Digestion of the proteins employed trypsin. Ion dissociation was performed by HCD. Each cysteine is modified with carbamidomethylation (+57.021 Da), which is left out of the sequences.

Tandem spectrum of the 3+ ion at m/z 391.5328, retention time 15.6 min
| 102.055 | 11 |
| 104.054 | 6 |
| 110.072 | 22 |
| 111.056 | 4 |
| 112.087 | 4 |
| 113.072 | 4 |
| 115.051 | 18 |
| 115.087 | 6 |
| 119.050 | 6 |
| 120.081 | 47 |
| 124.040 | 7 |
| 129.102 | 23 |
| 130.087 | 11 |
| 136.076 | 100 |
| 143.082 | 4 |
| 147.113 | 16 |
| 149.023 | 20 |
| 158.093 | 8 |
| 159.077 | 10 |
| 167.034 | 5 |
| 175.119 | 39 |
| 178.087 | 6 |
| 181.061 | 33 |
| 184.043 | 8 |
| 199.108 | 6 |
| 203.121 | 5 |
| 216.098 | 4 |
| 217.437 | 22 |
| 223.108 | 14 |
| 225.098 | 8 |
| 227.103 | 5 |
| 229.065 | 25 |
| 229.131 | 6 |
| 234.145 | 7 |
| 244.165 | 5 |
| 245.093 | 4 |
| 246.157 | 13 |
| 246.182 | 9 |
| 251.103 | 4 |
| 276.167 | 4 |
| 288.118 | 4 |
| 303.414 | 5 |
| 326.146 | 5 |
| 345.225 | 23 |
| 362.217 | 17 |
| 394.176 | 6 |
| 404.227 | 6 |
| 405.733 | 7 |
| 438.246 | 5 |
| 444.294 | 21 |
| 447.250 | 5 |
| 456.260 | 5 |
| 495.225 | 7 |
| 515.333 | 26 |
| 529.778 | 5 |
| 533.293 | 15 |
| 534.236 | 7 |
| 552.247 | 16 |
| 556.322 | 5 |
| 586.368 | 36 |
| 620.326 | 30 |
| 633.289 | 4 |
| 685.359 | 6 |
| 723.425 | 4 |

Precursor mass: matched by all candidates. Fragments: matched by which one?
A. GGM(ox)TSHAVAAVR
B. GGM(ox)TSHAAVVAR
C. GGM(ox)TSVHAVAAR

Chosen: B (GGM(ox)TSHAAVVAR). The b and y ion matches total 10 for A, 12 for B and 8 for C.

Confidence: secure, 99%
Peak assignments: 175.119 y1 +R, 246.157 y2 +A, 345.225 y3 +V, 444.294 y4 +V, 515.333 y5 +A, 586.368 y6 +A, 723.425 y7 +H, 362.217 y7++, 405.733 y8++ +S, 456.260 y9++ +T, 529.778 y10++ +M(ox), 115.051 b2 +GG, 158.093 y1-NH3, 229.131 y2-NH3, 447.250 y9-H2O++, 326.146 int. TSH, 104.054 imm. M, 110.072 imm. H, 112.087 imm. R-NH3